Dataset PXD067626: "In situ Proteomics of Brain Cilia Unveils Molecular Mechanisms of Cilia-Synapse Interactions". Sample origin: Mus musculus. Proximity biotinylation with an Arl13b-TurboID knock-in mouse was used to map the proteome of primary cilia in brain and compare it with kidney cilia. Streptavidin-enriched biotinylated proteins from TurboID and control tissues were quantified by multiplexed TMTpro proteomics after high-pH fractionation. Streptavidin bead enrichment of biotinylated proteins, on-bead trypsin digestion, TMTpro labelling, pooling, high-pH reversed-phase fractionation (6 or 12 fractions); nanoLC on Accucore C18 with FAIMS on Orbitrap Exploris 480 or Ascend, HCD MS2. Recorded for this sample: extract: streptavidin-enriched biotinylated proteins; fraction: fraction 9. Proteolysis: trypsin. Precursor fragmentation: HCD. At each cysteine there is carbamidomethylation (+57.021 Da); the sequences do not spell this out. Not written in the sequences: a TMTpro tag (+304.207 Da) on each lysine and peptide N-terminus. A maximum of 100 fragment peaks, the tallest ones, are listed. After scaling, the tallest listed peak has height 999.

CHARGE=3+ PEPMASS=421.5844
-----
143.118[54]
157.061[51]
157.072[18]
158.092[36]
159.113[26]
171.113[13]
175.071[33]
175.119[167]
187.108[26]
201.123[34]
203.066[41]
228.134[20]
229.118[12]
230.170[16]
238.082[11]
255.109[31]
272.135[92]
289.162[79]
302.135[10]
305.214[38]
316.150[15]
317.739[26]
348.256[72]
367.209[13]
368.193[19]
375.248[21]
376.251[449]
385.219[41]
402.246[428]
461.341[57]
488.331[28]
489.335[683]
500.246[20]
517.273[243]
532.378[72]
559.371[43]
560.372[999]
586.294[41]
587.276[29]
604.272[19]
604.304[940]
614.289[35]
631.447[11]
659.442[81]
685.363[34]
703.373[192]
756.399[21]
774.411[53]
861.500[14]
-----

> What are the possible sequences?
  ALAVSDLNR, 0.99

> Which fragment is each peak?
143.12 int(AV-CO), 158.09 y1-NH3, 159.11 int(VS-CO), 171.11 int(AV), 175.07 int(SD-CO), 175.12 y1, 187.11 int(VS), 201.12 int(DL-CO), 203.07 int(SD), 228.13 int(LN), 229.12 int(DL), 272.14 y2-NH3, 289.16 y2, 302.14 int(VSD), 305.21 whole tag, 316.15 int(SDL), 348.26 a1, 376.25 b1, 385.22 y3-NH3, 402.25 y3, 461.34 a2, 489.34 b2, 500.25 y4-NH3, 517.27 y4, 532.38 a3, 560.37 b3, 586.29 y5-H2O, 587.28 y5-NH3, 604.30 y5, 631.45 a4, 659.44 b4, 685.36 y6-H2O, 703.37 y6, 756.40 y7-H2O, 774.41 y7, 861.50 b6

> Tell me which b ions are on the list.
b1, b2, b3, b4 and b6.

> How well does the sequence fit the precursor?
Theory gives m/z 421.5844; the error is then -0.1 ppm.